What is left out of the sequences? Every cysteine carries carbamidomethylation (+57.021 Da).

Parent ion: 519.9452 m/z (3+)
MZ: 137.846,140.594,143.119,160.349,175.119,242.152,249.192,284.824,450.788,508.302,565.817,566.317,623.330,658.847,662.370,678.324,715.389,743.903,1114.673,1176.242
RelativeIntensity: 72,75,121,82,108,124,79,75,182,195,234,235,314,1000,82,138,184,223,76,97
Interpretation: AGLADDDILREITR (confident, 99%)
Mods: none; Chemical formula: C65H112N20O24; Mass error: -1.3 ppm; Intensity explained: 76%; Bond coverage: 8 of 13; Source protein: Vacuolar protein sorting-associated protein 13 (LOC113507727, A0A7E5X254); Protein's organism: Trichoplusia ni; Neutral mass: 1556.814 Da; Order not fixed by the main ion series: I8-T13
Peak identities: 175.119 y1; 242.152 b3; 450.788 y7++; 508.302 y8++; 565.817 y9++; 566.317 y9++ iso1; 623.330 y10++; 658.847 y11++; 715.389 y12++; 743.903 y13++

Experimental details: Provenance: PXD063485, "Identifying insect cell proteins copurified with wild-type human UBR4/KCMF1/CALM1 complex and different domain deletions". The sample material stems from Trichoplusia ni. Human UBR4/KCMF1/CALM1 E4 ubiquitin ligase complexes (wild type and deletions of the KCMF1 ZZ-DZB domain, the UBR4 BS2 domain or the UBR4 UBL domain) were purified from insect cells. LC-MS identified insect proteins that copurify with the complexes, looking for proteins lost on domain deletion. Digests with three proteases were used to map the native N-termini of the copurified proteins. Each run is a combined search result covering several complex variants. Experimental condition: strain: High Five cells; material: purified recombinant human UBR4/KCMF1/CALM1 complex with copurified insect proteins; extract: HisTrap affinity and size-exclusion purification. enzyme=trypsin. Mass spectrometer Orbitrap Exploris 480, fragmentation HCD.